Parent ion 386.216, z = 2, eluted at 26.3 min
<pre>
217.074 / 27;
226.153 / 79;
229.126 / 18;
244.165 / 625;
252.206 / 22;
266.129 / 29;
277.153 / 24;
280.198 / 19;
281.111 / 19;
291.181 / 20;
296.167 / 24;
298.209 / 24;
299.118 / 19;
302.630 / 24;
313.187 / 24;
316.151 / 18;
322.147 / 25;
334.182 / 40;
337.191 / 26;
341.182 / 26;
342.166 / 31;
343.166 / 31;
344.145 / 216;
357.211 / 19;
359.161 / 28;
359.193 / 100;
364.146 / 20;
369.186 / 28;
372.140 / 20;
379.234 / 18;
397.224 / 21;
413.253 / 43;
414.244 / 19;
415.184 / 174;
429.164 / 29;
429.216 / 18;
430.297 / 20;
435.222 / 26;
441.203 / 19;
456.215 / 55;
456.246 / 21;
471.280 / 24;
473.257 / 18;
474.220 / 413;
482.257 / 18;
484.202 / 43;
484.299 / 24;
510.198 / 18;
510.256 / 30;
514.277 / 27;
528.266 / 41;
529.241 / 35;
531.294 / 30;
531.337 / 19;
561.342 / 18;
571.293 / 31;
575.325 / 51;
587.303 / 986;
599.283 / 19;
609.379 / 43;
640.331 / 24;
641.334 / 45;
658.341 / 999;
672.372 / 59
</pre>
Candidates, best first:
1. LAIDDPK | 99%
Modifications: none | Chemical formula: C34H58N8O12 | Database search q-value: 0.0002 | Residues whose order the peaks leave open: P6-K7
Identified fragments: y2 at 244.165, y3 at 359.193, y4 at 474.220, y5 at 587.303, y6 at 658.341, b3 at 298.209, b5 at 528.266, y2-18 at 226.153, y3-18 at 341.182, y3-17 at 342.166, y6-18 at 640.331, b3-18 at 280.198, b5-18 at 510.256, int. IDD at 344.145, int. AIDD at 415.184

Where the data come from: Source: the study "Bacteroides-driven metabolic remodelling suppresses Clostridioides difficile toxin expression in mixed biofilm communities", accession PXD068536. Organism(s): Phocaeicola dorei CL02T00C15. The study asks how Bacteroides species change Clostridioides difficile toxin expression in mixed biofilms. Proteomics compares Phocaeicola (Bacteroides) dorei biofilms grown alone with biofilms co-cultured with C. difficile, three biological replicates each. The digesting enzyme was trypsin. Spectra from timsTOF Pro.